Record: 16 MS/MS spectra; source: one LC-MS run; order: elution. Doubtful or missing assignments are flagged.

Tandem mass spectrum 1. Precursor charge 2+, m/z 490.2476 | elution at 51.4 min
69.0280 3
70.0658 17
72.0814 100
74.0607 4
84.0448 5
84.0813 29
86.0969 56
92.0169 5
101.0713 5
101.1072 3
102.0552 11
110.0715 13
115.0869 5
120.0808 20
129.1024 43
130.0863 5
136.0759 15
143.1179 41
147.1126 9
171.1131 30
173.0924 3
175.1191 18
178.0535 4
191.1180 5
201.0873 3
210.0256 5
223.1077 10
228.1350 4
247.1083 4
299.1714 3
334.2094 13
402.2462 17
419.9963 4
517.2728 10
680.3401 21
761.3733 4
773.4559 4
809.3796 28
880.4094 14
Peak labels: imm V 72.08 | imm E-H2O 84.04 | imm L/I 86.10 | imm E 102.06 | imm Y 136.08 | a2 143.12 | b2 171.11 | int(AE-CO) 173.09 | y1 175.12 | int(AE) 201.09 | int(NI) 228.14 | y3 402.25 | y4 517.27 | y5 680.34 | y6 809.38 | y7 880.41
Best candidate: VAEYN[Deamidated]NIR
Probability correct: 0.98
PTMs: deamidation on N5 | Monoisotopic mass: 978.4771 Da | Precursor error: +3.7 ppm | Intensity explained: 63% | Bond coverage: 6 of 7

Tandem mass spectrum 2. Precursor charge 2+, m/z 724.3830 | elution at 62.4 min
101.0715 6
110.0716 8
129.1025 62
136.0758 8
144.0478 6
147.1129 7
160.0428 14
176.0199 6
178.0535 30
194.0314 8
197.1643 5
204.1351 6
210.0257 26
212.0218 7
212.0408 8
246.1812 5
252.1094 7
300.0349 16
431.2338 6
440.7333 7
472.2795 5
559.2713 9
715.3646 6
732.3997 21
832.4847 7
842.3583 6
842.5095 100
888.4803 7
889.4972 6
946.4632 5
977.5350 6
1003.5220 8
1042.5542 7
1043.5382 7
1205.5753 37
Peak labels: y5 431.23 | b5 559.27 | b7 715.36 | y8 732.40 | y10 888.48 | y11 1003.52 | y13 1205.58
Best candidate: KISDDGVSTIAAGGR selected as M+1
Probability correct: 0.90
PTMs: none | Monoisotopic mass: 1445.7474 Da | Intensity explained: 20% | Bond coverage: 5 of 14

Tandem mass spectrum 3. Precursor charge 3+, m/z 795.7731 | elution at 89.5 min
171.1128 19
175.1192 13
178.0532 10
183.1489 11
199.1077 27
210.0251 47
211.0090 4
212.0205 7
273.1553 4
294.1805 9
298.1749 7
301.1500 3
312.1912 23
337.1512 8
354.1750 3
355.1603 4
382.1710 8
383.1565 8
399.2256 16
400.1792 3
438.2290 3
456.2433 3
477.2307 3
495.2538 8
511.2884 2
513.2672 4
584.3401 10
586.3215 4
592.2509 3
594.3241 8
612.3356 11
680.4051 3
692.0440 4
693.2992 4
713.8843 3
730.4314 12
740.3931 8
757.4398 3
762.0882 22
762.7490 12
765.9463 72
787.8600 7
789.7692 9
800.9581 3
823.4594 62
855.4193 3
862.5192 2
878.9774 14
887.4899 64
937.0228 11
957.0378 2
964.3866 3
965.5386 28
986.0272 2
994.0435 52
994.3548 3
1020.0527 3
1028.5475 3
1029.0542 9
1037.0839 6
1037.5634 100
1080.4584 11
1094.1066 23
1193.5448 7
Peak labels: a2 171.11 | y1 175.12 | b2 199.11 | b3-H2O 294.18 | int(PIS) 298.17 | int(SGGV) 301.15 | b3 312.19 | b4 399.23 | b5 456.24 | b6-H2O 495.25 | int(PISGGV) 511.29 | b6 513.27 | a7 584.34 | b7-H2O 594.32 | b7 612.34 | y21 3+ 692.04 | y14 2+ 730.43 | b8 740.39 | y15-NH3 2+ 757.44 | y23 3+ 762.09 | y15 2+ 765.95 | prec-H2O 3+ 789.77 | y16 2+ 823.46 | b9 855.42 | y8-NH3 862.52 | y17-NH3 2+ 878.98 | y17 2+ 887.49 | y18 2+ 937.02 | y19 2+ 965.54 | y20 2+ 994.04 | y21-H2O 2+ 1028.55 | y21-NH3 2+ 1029.05 | y21 2+ 1037.56 | y22 2+ 1094.11
Best candidate: TPISGGVQN[Deamidated]ATSAHALPRPALAVR
Probability correct: 0.90
PTMs: deamidation on N9 | Monoisotopic mass: 2384.2924 Da | Precursor error: +2.1 ppm | Intensity explained: 77% | Bond coverage: 11 of 23

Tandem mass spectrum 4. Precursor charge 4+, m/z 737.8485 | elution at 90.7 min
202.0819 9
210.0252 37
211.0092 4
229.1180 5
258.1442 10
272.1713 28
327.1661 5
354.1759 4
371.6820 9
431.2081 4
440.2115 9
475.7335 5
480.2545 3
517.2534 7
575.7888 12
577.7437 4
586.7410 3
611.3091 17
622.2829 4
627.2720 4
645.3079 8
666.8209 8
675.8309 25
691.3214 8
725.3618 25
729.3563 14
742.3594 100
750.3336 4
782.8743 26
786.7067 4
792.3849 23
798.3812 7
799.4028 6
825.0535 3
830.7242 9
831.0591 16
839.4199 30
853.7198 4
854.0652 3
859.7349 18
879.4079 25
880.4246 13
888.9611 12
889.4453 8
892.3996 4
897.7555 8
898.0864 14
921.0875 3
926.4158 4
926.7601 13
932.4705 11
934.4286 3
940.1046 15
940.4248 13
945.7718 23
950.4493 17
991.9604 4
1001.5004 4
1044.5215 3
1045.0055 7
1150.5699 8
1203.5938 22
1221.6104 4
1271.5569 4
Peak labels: int(SN) 202.08 | int(ID) 229.12 | b3 258.14 | b4-H2O 354.18 | y8 2+ 371.68 | y9 2+ 440.21 | y10 2+ 475.73 | y6 517.25 | y12 2+ 575.79 | b12-H2O 2+ 577.74 | b12 2+ 586.74 | y13 2+ 611.31 | b13-H2O 2+ 627.27 | y7 645.31 | y14-H2O 2+ 666.82 | y14 2+ 675.83 | y15 2+ 725.36 | y8 742.36 | b15 2+ 750.33 | y16 2+ 782.87 | y24 3+ 792.38 | y25 3+ 830.72 | y25 3+ 13C 831.06 | y17 2+ 839.42 | y26 3+ 859.73 | y9 879.41 | y18 2+ 888.96 | y27 3+ 897.76 | y27 3+ 13C 898.09 | y28 3+ 926.76 | y19 2+ 932.47 | b19-H2O 2+ 934.43 | y29 3+ 945.77 | y10 950.45 | y21 2+ 1044.52 | y12 1150.57 | y13-H2O 1203.59 | y13 1221.61 | b13 1271.56
Best candidate: LGSNSN[Deamidated]GETSHSVIDVEASLAHPQGGGGNR
Probability correct: 0.90
Could also be: LGSN[Deamidated]SNGETSHSVIDVEASLAHPQGGGGNR (confidence 0.05)
PTMs: deamidation on N6 | Monoisotopic mass: 2947.3656 Da | Precursor error: -0.2 ppm | Intensity explained: 73% | Bond coverage: 20 of 29

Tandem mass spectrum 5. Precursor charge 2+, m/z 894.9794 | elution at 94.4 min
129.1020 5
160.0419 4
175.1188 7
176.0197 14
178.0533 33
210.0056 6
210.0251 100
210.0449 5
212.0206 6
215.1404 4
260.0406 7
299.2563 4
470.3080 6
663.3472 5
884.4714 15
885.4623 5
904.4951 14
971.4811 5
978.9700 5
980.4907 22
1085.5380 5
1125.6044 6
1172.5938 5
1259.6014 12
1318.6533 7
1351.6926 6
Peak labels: y1 175.12 | b4 470.31 | y5 663.35 | b8 884.47 | prec-H2O 2+ 885.46 | y7 904.50 | b10 1125.60 | y11 1318.65 | b12 1351.69
Best candidate: VLTRPMADQLPEVYR selected as M+1
Probability correct: 0.90
PTMs: none | Monoisotopic mass: 1786.9400 Da | Intensity explained: 22% | Bond coverage: 5 of 14

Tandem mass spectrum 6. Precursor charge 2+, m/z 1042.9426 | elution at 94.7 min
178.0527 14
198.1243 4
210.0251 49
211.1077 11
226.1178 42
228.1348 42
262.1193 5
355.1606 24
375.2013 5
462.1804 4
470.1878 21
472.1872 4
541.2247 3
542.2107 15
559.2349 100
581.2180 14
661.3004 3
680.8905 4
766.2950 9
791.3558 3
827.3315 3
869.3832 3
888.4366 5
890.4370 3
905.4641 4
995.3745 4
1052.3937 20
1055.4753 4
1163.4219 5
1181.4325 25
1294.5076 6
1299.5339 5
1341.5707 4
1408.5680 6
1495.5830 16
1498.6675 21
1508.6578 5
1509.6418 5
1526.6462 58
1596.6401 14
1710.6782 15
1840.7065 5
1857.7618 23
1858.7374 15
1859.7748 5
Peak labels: int(QP-CO) 198.12 | b2-NH3 211.11 | int(QP) 226.12 | b2 228.13 | int(FN) 262.12 | int(PQE) 355.16 | b3 375.20 | y4 462.18 | int(PQED) 470.19 | y5-H2O 541.22 | y5-NH3 542.21 | y5 559.23 | b7 791.36 | y10 995.37 | y11 1052.39 | y12-H2O 1163.42 | y12 1181.43 | y13 1294.51 | b13 1341.57 | y14 1408.57 | y15 1495.58 | b15-H2O 1508.66 | b15-NH3 1509.64 | b15 1526.65 | y16 1596.64 | y17 1710.68 | y18-NH3 1840.71 | y18 1857.76
Best candidate: VQFNTSNIEGGGDGQPQEDA and a sodium ion in place of a proton (+21.982 Da), position not fixed by the fragments
Probability correct: 0.90
Protein match: NAD(P)H-quinone oxidoreductase subunit M, chloroplastic (ndhM, Q2V2S7)

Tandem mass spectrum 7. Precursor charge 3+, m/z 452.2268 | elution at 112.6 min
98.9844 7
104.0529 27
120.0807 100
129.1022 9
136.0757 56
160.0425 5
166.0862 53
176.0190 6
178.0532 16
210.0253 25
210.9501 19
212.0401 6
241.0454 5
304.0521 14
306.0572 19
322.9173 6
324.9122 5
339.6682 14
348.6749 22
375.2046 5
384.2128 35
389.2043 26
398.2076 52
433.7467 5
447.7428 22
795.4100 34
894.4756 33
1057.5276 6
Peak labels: imm M 104.05 | imm F 120.08 | imm Y 136.08 | y1 166.09 | b6-H2O 2+ 339.67 | b6 2+ 348.67 | b7-H2O 2+ 389.20 | b7 2+ 398.21 | b8 2+ 447.74 | b7 795.41 | b8 894.48
Best candidate: SRIHDSVVYMF selected as M+1
Probability correct: 0.99
PTMs: none | Monoisotopic mass: 1352.6547 Da | Intensity explained: 69% | Bond coverage: 4 of 10

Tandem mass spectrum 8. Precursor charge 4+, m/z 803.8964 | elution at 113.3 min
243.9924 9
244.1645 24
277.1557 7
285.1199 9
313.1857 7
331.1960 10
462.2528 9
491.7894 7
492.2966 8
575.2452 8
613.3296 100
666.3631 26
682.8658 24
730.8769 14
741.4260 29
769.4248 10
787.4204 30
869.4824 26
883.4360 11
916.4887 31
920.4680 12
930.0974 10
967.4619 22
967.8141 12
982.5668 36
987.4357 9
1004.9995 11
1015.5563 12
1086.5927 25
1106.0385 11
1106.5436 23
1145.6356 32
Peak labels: b4 313.19 | y7 769.42 | y8 916.49 | y9 1015.56 | y10 1086.59
Best candidate: GAALLHQEGAREVYAC[Carbamidomethyl]C[Carbamidomethyl]THAVFSPPAIER selected as M+2
Probability correct: 0.50
Could also be: GAALLHEEGAREVYAC[Carbamidomethyl]C[Carbamidomethyl]THAVFSPPAIER selected as M+1 (confidence 0.05)

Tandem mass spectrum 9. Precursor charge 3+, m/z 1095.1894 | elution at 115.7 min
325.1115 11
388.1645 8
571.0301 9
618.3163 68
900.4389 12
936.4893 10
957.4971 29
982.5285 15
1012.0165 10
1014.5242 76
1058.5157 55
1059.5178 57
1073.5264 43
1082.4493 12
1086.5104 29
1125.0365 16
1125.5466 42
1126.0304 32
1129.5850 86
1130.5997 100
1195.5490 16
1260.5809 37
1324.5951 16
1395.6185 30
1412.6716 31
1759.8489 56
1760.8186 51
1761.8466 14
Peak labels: y6 618.32 | y9 957.50 | y10 1014.52 | b10 1082.45 | b21-H2O 2+ 1126.03 | b11 1195.55 | y12 1260.58 | b12 1324.60 | b13 1395.62 | y14-H2O 1412.67 | y17 1759.85
Best candidate: ASSSKSEFEELEAKPTMAVMDGPLEPSSTAR selected as M+1
Probability correct: 0.90
PTMs: none | Monoisotopic mass: 3281.5432 Da | Intensity explained: 42% | Bond coverage: 9 of 30

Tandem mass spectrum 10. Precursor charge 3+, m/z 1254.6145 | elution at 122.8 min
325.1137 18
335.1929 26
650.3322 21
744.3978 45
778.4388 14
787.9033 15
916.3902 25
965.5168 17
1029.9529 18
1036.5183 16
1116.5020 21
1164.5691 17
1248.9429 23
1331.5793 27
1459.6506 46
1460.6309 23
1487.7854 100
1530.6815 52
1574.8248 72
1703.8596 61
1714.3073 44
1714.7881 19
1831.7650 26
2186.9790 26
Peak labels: y3 335.19 | y6 650.33 | y13 2+ 744.40 | y7 778.44 | y14 2+ 787.90 | b17 2+ 916.39 | y17 2+ 965.52 | y9 1036.52 | b10 1116.50 | y10 1164.57 | b12 1331.58 | b13 1459.65 | y13 1487.79 | b14 1530.68 | y14 1574.82 | y15 1703.86 | b17 1831.77 | b20 2186.98
Best candidate: SAADQQRETESQQAGEDLLESPLLQEEKSIDSTK selected as M+1
Probability correct: 0.90
PTMs: none | Monoisotopic mass: 3759.7923 Da | Intensity explained: 81% | Bond coverage: 13 of 33

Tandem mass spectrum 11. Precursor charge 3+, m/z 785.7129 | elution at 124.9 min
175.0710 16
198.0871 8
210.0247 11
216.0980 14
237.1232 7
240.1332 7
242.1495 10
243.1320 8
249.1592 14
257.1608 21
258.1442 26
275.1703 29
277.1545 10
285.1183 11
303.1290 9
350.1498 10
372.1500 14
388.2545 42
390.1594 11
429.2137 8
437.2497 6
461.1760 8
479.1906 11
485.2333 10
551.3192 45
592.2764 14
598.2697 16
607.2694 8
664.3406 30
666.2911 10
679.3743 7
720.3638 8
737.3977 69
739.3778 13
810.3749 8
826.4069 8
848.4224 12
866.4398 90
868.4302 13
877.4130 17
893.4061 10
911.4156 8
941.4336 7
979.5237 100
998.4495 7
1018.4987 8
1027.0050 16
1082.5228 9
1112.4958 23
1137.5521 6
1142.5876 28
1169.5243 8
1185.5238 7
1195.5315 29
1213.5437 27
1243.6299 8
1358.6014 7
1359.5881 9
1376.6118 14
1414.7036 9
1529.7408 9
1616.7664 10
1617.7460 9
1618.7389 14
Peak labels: none made
Best candidate: no peptide assigned

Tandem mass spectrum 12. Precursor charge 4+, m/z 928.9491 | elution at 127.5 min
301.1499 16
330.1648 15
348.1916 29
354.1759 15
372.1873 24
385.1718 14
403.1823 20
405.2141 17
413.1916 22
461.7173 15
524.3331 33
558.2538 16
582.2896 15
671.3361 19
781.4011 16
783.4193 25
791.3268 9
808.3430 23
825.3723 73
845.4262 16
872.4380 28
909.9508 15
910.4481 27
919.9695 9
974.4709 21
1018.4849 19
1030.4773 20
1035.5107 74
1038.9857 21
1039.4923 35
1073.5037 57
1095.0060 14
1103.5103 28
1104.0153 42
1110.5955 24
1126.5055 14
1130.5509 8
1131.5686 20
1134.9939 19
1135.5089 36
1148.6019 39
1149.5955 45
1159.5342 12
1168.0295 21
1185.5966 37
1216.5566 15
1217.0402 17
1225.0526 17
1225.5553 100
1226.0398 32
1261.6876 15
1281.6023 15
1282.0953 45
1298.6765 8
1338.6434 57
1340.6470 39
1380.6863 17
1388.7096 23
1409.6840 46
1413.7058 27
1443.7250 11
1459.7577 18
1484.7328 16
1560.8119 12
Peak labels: y4 524.33 | b5 582.29 | b7-NH3 808.34 | b7 825.37 | y14 2+ 845.43 | y15 2+ 909.95 | y15 2+ 13C 910.45 | y16 2+ 974.47 | b9-NH3 1018.48 | y17-NH3 2+ 1030.48 | b9 1035.51 | y17 2+ 1038.99 | y17 2+ 13C 1039.49 | y18-NH3 2+ 1095.01 | y18 2+ 1103.51 | y18 2+ 13C 1104.02 | b10-NH3 1131.57 | b10 1148.60 | b10 13C 1149.60 | y19-NH3 2+ 1159.53 | y19 2+ 1168.03 | y20-H2O 2+ 1216.56 | y20-NH3 2+ 1217.04 | y20 2+ 1225.56 | b11 1261.69 | y21 2+ 1282.10 | y22 2+ 1338.64 | y11 1388.71 | y24 2+ 1443.73 | y12 1459.76 | y13 1560.81
Best candidate: PQLENNEPLLIN[Deamidated]EEEEEETAYDETEKVHIVR selected as M+2
Probability correct: 0.80
Could also be: PQLENNEPLLINEEEEEETAYDETEKVHIVR selected as M+3 (confidence 0.10)

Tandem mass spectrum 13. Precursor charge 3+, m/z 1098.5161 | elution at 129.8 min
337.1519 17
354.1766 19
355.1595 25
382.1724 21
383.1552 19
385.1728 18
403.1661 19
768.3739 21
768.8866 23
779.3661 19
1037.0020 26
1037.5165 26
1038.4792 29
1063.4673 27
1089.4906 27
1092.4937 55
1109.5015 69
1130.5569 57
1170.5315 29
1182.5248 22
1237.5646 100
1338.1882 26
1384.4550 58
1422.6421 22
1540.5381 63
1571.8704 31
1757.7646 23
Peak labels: b3 403.17 | y14 2+ 768.37 | y7 779.37 | y9 1038.48 | b19 2+ 1092.49 | y10 1109.50 | b10 1182.52 | y11 1237.56 | b15 1757.76
Best candidate: IC[Carbamidomethyl]EAFGANRYPFSEDLGKQAQMMTEVSGR selected as M+1
Probability correct: 0.90
PTMs: carbamidomethylation on C2 | Monoisotopic mass: 3291.5111 Da | Intensity explained: 40% | Bond coverage: 7 of 28

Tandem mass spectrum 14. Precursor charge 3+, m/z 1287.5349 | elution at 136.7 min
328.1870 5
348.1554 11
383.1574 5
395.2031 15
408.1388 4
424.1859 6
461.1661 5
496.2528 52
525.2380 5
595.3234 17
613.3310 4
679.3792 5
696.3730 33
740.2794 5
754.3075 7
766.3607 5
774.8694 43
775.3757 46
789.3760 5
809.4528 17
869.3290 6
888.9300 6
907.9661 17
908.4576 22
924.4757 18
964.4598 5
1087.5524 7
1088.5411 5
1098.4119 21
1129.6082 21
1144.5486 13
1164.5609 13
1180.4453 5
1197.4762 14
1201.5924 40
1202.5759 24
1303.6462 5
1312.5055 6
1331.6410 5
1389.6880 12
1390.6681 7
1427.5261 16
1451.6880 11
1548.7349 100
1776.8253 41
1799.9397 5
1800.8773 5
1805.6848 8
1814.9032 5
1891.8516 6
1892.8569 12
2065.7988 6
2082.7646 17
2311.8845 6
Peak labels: int(PYS) 348.16 | y3 395.20 | int(EYD) 408.14 | b3 424.19 | y4 496.25 | b4 525.24 | y5 595.32 | y6 696.37 | b6 754.31 | y14-NH3 2+ 766.36 | y14 2+ 774.87 | y14 2+ 13C 775.38 | y7 809.45 | b7 869.33 | y16 2+ 888.93 | y8 924.48 | y9 1087.55 | b9 1098.41 | y10 1144.55 | b10-NH3 1180.45 | b10 1197.48 | y11 1201.59 | b11 1312.51 | b12 1427.53 | y13 1451.69 | y14 1548.73 | y16 1776.83 | y17 1891.85 | y17 13C 1892.86 | b17 2082.76
Best candidate: PYYTNDDNDVDDFTEYDPMPYSGGYDITVTYGR selected as M+2
Probability correct: 0.99
PTMs: none | Monoisotopic mass: 3857.5839 Da | Intensity explained: 75% | Bond coverage: 21 of 32

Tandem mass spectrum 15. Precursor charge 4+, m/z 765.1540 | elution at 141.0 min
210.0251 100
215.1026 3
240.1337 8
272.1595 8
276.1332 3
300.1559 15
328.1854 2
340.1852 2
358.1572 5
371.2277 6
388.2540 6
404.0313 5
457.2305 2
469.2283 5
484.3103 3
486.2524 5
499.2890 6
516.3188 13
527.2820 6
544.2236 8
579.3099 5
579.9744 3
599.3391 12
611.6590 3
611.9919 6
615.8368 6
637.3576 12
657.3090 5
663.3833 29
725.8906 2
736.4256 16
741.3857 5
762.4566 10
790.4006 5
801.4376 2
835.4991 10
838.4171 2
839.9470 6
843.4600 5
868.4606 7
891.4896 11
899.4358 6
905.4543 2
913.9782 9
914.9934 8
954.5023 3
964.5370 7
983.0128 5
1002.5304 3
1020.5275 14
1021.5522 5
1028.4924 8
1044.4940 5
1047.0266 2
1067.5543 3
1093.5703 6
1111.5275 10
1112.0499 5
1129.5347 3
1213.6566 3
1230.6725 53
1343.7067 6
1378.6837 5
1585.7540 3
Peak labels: b13 3+ 527.28 | b15 3+ 579.31 | b16 3+ 611.66 | b16 3+ 13C 611.99 | y5 637.36 | b12 2+ 725.89 | y6 736.43 | b13 2+ 790.40 | y7 835.50 | b14 2+ 839.95 | b7 843.46 | b15 2+ 868.46 | y8 964.54 | b18 2+ 1047.03 | y9 1093.57 | b19 2+ 1111.53 | y12 1378.68
Best candidate: VRFIPTEKNDIHEVGPMEEVVYDLVK selected as M+1
Probability correct: 0.90
PTMs: none | Monoisotopic mass: 3055.5689 Da | Intensity explained: 21% | Bond coverage: 11 of 25

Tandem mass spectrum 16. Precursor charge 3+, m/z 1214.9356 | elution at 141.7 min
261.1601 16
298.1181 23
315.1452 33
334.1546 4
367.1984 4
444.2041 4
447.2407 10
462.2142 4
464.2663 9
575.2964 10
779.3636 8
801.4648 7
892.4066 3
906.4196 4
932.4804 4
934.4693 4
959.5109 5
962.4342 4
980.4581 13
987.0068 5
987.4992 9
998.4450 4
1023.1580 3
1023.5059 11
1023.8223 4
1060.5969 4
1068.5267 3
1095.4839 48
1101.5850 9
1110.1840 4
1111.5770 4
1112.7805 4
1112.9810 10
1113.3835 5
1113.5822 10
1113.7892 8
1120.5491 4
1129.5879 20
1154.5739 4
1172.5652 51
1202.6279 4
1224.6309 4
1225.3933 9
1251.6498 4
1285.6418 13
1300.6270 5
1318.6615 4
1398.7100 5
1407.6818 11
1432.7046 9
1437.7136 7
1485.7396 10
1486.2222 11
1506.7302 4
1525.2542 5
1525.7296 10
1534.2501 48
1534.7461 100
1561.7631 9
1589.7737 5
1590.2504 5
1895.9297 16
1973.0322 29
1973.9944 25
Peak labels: b2 261.16 | y3 367.20 | y7-H2O 2+ 444.20 | b3 447.24 | int(FWQ) 462.21 | b4 575.30 | y8 962.43 | y17 2+ 987.01 | y10 1172.57 | y11 1285.64 | y12 1432.70 | y26 2+ 1485.74 | y27-H2O 2+ 1525.25 | y27-NH3 2+ 1525.73 | y27 2+ 1534.25 | y27 2+ 13C 1534.75 | y13 1561.76 | y28-NH3 2+ 1589.77 | y17 1973.03
Best candidate: LFWQPPLEEGEEVDPSKVEFLPLGFDEFYGK selected as M+1
Probability correct: 0.90
PTMs: none | Monoisotopic mass: 3640.7654 Da | Intensity explained: 46% | Bond coverage: 11 of 30

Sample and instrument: The biological material was derived from Arabidopsis thaliana. Co-immunoprecipitation proteomics in Arabidopsis flower buds to identify partners of the cytosolic RNA exosome. GFP-tagged RST1, RIPR, RRP41, RRP45B/CER7 and RRP45A were used as baits, compared with control IPs (wild type or free GFP with anti-GFP antibodies, and anti-HA IPs). Experimental condition: strain: Col-0; material: flower buds. Proteolysis: trypsin. Spectra from Q Exactive.